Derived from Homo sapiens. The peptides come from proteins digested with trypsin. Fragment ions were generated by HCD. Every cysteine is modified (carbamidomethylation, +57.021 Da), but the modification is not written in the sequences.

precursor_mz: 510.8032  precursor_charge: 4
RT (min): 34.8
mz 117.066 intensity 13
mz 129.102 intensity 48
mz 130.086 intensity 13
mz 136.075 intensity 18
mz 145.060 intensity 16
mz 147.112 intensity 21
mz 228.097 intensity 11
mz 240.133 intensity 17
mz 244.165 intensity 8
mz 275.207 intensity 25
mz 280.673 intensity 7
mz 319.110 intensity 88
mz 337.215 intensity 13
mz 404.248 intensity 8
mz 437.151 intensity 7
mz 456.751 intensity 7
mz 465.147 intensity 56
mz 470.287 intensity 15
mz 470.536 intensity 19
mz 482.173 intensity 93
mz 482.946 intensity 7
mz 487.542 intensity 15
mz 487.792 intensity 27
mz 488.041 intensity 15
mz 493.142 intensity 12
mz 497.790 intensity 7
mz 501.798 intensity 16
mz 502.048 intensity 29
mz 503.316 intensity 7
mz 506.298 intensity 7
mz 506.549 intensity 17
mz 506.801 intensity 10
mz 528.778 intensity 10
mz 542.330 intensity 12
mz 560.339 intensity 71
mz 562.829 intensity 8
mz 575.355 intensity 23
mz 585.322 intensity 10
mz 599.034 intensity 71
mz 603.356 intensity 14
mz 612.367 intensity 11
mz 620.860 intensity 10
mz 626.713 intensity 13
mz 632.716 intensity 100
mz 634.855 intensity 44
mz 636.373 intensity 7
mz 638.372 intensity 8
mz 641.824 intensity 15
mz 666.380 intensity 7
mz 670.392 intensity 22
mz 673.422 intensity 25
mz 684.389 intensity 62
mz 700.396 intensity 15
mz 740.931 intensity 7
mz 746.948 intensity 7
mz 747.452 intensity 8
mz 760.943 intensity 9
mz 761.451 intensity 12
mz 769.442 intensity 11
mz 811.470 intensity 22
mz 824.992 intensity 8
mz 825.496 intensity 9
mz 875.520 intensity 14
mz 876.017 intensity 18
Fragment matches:
y1: 147.112
y2: 275.207
y3: 404.248
y4: 503.316
y5: 560.339
y5 2+: 280.673
y6: 673.422
y6 2+: 337.215
y15 3+: 542.330
y16 3+: 575.355
y17 3+: 599.034
y18 3+: 632.716
b2: 145.060
b11 2+: 528.778
b12 2+: 585.322
b13 2+: 634.855
b14 2+: 684.389
b15 2+: 740.931
b16 2+: 769.442
y1-H2O: 129.102
y1-NH3: 130.086
b3-H2O: 228.097
a2: 117.066
p-H2O 4+: 506.298
p-NH3 4+: 506.549
p-NH3 4+ M+1: 506.801
Best match: GSTAVGVRGRDIVVLGVEKK (prob. 99%)
PTMs: none
Theoretical neutral mass: 2039.1851 Da
Explained intensity: 49%
Cleavages seen: 13 of 19